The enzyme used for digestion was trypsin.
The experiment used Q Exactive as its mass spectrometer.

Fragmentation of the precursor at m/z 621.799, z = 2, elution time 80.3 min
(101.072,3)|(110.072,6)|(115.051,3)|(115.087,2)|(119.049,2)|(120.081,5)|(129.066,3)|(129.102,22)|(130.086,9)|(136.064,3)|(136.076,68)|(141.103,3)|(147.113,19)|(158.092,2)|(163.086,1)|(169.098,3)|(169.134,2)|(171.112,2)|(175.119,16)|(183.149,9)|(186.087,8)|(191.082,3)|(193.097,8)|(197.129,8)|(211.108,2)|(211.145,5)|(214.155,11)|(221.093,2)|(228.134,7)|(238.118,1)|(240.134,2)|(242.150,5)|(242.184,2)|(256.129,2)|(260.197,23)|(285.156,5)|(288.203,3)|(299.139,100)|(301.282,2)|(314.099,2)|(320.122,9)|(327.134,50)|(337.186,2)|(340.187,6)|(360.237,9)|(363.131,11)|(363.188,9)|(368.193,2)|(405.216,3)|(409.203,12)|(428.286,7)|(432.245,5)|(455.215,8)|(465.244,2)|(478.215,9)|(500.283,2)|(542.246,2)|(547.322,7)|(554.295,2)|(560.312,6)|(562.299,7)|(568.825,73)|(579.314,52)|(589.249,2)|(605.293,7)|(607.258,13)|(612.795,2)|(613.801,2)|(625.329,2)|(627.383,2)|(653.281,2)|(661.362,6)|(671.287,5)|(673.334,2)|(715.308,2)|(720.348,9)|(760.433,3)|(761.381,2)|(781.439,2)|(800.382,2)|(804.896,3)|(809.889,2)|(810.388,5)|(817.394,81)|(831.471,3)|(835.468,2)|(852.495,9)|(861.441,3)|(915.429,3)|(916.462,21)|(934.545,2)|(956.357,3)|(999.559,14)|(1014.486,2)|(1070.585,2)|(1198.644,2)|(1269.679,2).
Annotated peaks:
- 147.113: y1 +K
- 363.188: y3 +SE
- 478.215: y4 +D
- 607.258: y5 +E
- 720.348: y6 +L
- 817.394: y7 +P
- 409.203: y7^2+
- 916.462: y8 +V
- 327.134: b2 +YY
- 129.102: y1-H2O
- 130.086: y1-NH3
- 589.249: y5-H2O
- 299.139: a2
- 612.795: precursor-H2O^2+
- 169.134: VP-CO internal
- 183.149: PL-CO internal
- 197.129: VP internal
- 211.145: PL internal
- 340.187: PLE internal
- 455.215: PLED internal
- 542.246: PLEDS internal
- 671.287: PLEDSE internal
- 136.076: imm(Y)
First choice: YYVPLEDSEK
Assignment confidence: 99%
Modifications: none
Chemical formula: C57H83N11O20
Calculated monoisotopic mass: 1241.5816 Da
Intensity explained: 53%
Bond coverage: 7 of 9
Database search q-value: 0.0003
Observed mass: 1241.583 Da